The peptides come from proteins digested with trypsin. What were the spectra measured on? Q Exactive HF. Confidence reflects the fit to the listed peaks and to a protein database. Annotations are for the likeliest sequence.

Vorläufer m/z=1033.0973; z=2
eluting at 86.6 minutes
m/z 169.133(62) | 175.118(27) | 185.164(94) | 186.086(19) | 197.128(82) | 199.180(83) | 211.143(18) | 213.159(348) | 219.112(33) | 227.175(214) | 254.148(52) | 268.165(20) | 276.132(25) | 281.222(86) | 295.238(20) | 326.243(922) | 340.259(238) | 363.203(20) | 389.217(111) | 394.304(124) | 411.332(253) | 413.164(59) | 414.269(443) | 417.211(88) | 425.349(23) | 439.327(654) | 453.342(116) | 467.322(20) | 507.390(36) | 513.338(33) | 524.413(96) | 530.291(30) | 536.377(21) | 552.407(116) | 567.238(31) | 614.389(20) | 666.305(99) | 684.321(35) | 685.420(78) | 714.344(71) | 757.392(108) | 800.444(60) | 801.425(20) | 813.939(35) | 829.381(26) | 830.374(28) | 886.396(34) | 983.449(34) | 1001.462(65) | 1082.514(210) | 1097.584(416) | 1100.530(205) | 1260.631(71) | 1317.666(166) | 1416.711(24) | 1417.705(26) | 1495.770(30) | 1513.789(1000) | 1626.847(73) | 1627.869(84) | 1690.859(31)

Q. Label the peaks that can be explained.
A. y_4 414.27; y_5 +V 513.34; y_6 +T 614.39; y_7 +A 685.42; y_8 +D 800.44; y_11 +PAE 1097.58; y_12 +Y 1260.63; y_13 +G 1317.67; y_14 +V 1416.71; y_15 +P 1513.79; y_15++ 757.39; y_16 +L 1626.85; y_16++ 813.94; b_2 +LV 213.16; b_3 +L 326.24; b_4 +L 439.33; b_5 +L 552.41; y_15-H2O 1495.77; a_2 185.16; a_4 411.33; a_5 524.41; int. PV-CO 169.13; int. PV 197.13; int. LL-CO 199.18; int. LP 211.14; int. LL 227.18; int. PVG 254.15; int. PGL 268.17; int. LLL 340.26; int. PAED 413.16; int. PVGY 417.21; y_14 13C 1417.71

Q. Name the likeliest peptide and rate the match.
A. LVLLLPVGYPAEDATVPGLK, probability 99%

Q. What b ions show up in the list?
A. b2, b3, b4 and b5.

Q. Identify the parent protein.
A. Nitroreductase domain-containing protein (100122307, A0A7M7IS59), residues 272 to 291.

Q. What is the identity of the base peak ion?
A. The peak at m/z 1513.789 is assigned to y_15, which represents the last 15 residues (PVGYPAEDATVPGLK), charge 1+.

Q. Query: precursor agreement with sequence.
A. Computed m/z 1033.1008, giving -3.4 ppm error.